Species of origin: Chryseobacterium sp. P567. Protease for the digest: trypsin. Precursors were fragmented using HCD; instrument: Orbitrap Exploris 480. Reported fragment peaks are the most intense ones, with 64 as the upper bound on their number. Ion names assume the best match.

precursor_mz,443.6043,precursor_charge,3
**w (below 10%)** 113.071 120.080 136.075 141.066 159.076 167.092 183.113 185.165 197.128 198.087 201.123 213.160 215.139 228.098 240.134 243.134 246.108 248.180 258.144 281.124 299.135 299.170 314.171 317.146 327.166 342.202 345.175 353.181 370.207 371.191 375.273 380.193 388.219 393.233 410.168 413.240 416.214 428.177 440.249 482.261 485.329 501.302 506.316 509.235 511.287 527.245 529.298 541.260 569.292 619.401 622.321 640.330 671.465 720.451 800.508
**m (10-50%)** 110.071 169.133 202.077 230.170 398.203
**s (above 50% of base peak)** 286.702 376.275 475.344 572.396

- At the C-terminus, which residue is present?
  Lysine, K.

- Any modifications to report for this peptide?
  Yes, the peptide is modified: a TMT 6/10/11-plex tag on K11.

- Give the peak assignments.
  141.066 [b2-H2O]; 159.076 [b2]; 169.133 [VP-CO internal]; 183.113 [TV-H2O internal]; 185.165 [VL-CO internal]; 197.128 [VP internal]; 198.087 [b3-H2O]; 201.123 [TV internal]; 213.160 [VL internal]; 215.139 [LE-CO internal]; 228.098 [SGT-H2O internal]; 230.170 [intact tag]; 240.134 [GTV-H2O internal]; 243.134 [LE internal]; 246.108 [SGT internal]; 258.144 [GTV internal]; 286.702 [y3(2+)]; 299.135 [b4-H2O]; 317.146 [b4]; 342.202 [VLE internal]; 345.175 [SGTV internal]; 376.275 [y1]; 388.219 [a5]; 398.203 [b5-H2O]; 416.214 [b5]; 475.344 [y2]; 501.302 [a6]; 511.287 [b6-H2O]; 529.298 [b6]; 572.396 [y3]; 640.330 [b7-H2O]; 671.465 [y4]; 800.508 [y5]

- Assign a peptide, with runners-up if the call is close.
    ASGTVLEVPVK[TMT6plex], 0.99

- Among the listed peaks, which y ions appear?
  y1, y2, y3, y4 and y5.

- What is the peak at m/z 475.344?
  The ion y2 accounts for m/z 475.344: the last 2 residues (VK), charge 1+.

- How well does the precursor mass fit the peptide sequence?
  Compared with the calculated m/z (443.6044), the error amounts to -0.3 ppm.

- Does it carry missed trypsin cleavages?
  Zero missed sites.